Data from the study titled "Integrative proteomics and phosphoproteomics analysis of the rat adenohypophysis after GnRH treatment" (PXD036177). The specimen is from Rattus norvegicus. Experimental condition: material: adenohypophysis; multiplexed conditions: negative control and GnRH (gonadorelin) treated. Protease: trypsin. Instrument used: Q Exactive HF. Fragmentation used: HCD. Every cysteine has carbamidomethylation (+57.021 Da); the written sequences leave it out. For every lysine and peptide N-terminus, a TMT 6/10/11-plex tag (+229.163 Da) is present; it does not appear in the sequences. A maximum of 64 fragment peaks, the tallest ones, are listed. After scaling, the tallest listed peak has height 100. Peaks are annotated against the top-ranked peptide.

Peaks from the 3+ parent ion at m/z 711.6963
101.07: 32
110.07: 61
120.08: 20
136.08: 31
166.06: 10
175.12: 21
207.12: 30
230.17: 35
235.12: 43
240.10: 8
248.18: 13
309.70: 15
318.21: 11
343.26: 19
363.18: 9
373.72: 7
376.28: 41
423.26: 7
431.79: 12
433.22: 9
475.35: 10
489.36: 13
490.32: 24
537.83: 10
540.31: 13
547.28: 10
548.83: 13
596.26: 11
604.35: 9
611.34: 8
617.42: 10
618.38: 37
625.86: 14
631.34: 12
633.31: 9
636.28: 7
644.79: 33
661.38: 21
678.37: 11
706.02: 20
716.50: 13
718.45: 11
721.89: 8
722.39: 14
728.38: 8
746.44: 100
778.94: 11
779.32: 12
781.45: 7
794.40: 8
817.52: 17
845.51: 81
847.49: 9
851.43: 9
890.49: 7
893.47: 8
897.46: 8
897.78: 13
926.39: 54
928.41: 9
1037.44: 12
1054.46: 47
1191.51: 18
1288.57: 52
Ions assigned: {"175.12": "y1", "779.32": "y6", "926.39": "y7", "1054.46": "y8", "1191.51": "y9", "596.26": "y9^2", "1288.57": "y10", "644.79": "y10^2", "343.26": "b1", "490.32": "b2", "618.38": "b3", "746.44": "b4", "845.51": "b5", "540.31": "b7^2", "604.35": "b8^2", "1037.44": "y8-17", "636.28": "y10-17^2", "718.45": "a4", "817.52": "a5", "706.02": "parent-17^3", "207.12": "int PH-28", "235.12": "int PH", "363.18": "int PHQ", "101.07": "imm(Q)", "110.07": "imm(H)", "120.08": "imm(F)", "230.17": "cleaved tag"}
Peptide candidates:
  LFQQVPHQFCNAVCR - 99%
PTMs: only the fixed ones | Theoretical neutral mass: 2132.0611 Da | Mass error: +2.8 ppm | Explained intensity: 65% | Bonds covered: 10 of 14 | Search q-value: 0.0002 | Protein: Poly (ADP-ribose) polymerase family, member 9 (Parp9, A0A8I6AD67) | Species: Rattus norvegicus | Measured neutral mass: 2132.067 Da